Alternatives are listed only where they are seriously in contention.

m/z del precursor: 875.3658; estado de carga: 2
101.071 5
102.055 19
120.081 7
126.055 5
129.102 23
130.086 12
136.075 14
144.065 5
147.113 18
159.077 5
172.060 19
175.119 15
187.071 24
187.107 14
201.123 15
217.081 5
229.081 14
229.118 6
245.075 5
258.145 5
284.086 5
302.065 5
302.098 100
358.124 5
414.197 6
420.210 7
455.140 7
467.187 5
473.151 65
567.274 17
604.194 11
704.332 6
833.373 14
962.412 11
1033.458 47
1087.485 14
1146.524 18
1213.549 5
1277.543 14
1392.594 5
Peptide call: [Acetyl]-EGEDMIAEEHFGSEK
Confidence: secure, 99%
Other possibilities: none found
Modified residues: acetylation on the N-terminus; Theoretical neutral mass: 1748.7199 Da; Mass error: -1.7 ppm; Share of listed intensity explained: 81%; Protein's organism: Homo sapiens
Peak annotations: {"y1": 147.113, "y4": 420.210, "y5": 567.274, "y6": 704.332, "y7": 833.373, "y8": 962.412, "y9": 1033.458, "y10": 1146.524, "y12": 1392.594, "b1": 172.060, "b2": 229.081, "b3": 358.124, "b4": 473.151, "b5": 604.194, "y1-18": 129.102, "y1-17": 130.086, "y2-18": 258.145, "b4-18": 455.140, "a1": 144.065, "internal GE-28": 159.077, "internal GE": 187.071, "internal SE": 217.081, "internal ED": 245.075, "internal GED-18": 284.086, "internal GED": 302.098, "internal AEEH": 467.187, "immonium E": 102.055, "immonium F": 120.081}

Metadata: Material from Homo sapiens was analysed. The sample: run type: fraction series; material: post-mortem brain tissue; clinical group: dementia; fraction: ERLIC fraction 14. Proteins were proteolysed with trypsin. Frag. method: HCD.